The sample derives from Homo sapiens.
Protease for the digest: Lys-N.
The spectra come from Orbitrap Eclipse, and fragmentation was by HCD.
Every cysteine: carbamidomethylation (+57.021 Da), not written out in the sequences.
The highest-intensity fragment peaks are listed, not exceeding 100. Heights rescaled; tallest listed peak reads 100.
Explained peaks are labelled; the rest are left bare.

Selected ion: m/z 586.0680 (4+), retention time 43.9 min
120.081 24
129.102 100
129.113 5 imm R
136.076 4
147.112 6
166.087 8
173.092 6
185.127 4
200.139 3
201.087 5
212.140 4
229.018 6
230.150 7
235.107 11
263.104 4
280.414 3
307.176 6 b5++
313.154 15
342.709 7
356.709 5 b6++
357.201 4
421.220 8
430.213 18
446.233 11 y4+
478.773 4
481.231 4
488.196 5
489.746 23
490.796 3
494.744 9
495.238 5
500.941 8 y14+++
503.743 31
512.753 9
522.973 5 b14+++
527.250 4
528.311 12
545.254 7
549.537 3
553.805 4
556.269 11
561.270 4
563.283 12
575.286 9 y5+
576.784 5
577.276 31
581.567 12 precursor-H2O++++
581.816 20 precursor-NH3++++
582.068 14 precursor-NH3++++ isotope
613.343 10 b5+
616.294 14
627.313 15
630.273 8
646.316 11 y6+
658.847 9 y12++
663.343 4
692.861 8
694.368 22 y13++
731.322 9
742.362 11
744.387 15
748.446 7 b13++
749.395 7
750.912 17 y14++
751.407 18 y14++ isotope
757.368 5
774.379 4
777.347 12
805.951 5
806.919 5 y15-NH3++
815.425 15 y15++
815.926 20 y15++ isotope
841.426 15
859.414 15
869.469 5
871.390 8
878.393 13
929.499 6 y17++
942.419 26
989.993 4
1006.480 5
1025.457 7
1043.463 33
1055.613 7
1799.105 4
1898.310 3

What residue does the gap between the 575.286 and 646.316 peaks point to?
Measured gap 71.030 versus residue mass 71.037: a match to alanine (A).

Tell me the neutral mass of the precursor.
Neutral mass: 2340.243 Da; formula: (m/z − 1.00728) × 4.

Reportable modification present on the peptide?
Modifications to report: none.

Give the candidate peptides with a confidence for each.
KRQAEVELASRVKAEAEAARE - very strong
Probable second peptide in the scan: KTAEDAKDFF, 2+, precursor 586.29. Ions: 166.087: y1+; 230.150: b2+; 313.154: y2+; 545.254: b5+; 616.294: b6+; 627.313: y5+; 744.387: b7+; 859.414: b8+; 871.390: y7+; 942.419: y8+; 1006.480: b9+; 1043.463: y9+